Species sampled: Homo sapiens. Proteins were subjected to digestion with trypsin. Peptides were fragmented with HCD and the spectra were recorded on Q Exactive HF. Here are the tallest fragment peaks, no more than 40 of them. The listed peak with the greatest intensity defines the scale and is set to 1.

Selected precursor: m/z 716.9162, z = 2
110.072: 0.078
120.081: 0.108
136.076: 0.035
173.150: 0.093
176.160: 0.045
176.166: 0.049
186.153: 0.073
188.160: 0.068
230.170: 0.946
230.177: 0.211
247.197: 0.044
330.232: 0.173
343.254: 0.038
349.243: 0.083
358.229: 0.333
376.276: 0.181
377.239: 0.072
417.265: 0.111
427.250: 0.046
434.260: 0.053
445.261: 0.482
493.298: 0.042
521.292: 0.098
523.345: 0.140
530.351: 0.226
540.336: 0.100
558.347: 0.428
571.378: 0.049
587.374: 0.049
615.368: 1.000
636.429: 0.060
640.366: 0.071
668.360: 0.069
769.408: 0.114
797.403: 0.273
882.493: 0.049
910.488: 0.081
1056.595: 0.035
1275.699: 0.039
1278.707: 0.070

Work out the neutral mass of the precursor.
Using (m/z − 1.00728) × 2, the mass is 1431.818 Da.

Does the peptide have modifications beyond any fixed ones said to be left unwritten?
Reportable modification: yes; a TMT 6/10/11-plex tag on the N-terminus and a TMT 6/10/11-plex tag on K8.

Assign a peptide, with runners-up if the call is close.
(tmt)-FGSFEIFK(tmt) [99%]

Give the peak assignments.
120.081 (imm. F); 230.170 (tag ion); 349.243 (a1); 376.276 (y1); 377.239 (b1); 434.260 (b2); 493.298 (a3); 521.292 (b3); 523.345 (y2); 636.429 (y3); 640.366 (a4); 668.360 (b4); 769.408 (a5); 797.403 (b5); 882.493 (a6); 910.488 (b6); 1056.595 (y7)

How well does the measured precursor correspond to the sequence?
The expected m/z is 716.9157, making the error +0.7 ppm.

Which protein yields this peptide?
Protein adenylyltransferase SelO, mitochondrial (SELENOO, Q9BVL4), residues 254 to 261.

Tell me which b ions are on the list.
b1, b2, b3, b4, b5 and b6.

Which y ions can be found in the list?
y1, y2, y3 and y7.